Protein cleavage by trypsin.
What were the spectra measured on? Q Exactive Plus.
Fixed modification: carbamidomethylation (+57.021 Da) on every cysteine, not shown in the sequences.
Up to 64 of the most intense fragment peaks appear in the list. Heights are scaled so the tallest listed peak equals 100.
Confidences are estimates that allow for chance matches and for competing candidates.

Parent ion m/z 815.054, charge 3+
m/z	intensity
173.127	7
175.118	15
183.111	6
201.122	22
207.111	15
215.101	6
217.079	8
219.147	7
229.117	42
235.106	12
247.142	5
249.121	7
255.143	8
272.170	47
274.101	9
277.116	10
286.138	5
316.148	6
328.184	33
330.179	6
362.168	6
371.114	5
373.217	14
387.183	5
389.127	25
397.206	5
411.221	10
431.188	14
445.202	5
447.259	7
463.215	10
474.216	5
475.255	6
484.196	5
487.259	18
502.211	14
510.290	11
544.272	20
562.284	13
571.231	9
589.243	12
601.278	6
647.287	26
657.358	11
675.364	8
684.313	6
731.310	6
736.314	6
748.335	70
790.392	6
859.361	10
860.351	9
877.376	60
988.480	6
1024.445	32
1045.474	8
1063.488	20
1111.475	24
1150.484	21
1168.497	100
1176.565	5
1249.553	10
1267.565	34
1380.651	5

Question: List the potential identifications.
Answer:
1) IDVFSIDTGDIVGSFETCNTPR 99%

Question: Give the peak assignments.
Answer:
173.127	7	unassigned
175.118	15	y(1)
183.111	6	unassigned
201.122	22	a(2)
207.111	15	int. FS-CO
215.101	6	int. DV
217.079	8	int. DT
219.147	7	int. VF-CO
229.117	42	b(2)
235.106	12	int. FS
247.142	5	int. VF
249.121	7	int. FE-CO
255.143	8	y(2)-NH3
272.170	47	y(2)
274.101	9	int. DTG
277.116	10	int. FE
286.138	5	int. GDI
316.148	6	int. SID
328.184	33	b(3)
330.179	6	unassigned
362.168	6	int. DVF
371.114	5	unassigned
373.217	14	y(3)
387.183	5	int. IDTG
389.127	25	int. DTGD
397.206	5	unassigned
411.221	10	unassigned
431.188	14	unassigned
445.202	5	unassigned
447.259	7	a(4)
463.215	10	int. FSID
474.216	5	unassigned
475.255	6	b(4)
484.196	5	unassigned
487.259	18	y(4)
502.211	14	unassigned
510.290	11	unassigned
544.272	20	b(5)-H2O
562.284	13	b(5)
571.231	9	unassigned
589.243	12	unassigned
601.278	6	unassigned
647.287	26	y(5)
657.358	11	b(6)-H2O
675.364	8	b(6)
684.313	6	unassigned
731.310	6	y(6)-NH3
736.314	6	unassigned
748.335	70	y(6)
790.392	6	b(7)
859.361	10	y(7)-H2O
860.351	9	y(7)-NH3
877.376	60	y(7)
988.480	6	unassigned
1024.445	32	y(8)
1045.474	8	b(10)-H2O
1063.488	20	b(10)
1111.475	24	y(9)
1150.484	21	y(10)-H2O
1168.497	100	y(10)
1176.565	5	b(11)
1249.553	10	y(11)-H2O
1267.565	34	y(11)
1380.651	5	y(12)

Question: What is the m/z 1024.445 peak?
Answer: m/z 1024.445 is identified as y(8), representing the last 8 residues (FETCNTPR), charge 1+.

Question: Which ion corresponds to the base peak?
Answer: m/z: 1168.497 | Ion: y(10) | Description: the last 10 residues (GSFETCNTPR), charge 1+

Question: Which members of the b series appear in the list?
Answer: b2, b3, b4, b5, b6, b7, b10 and b11.

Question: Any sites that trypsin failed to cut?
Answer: Zero.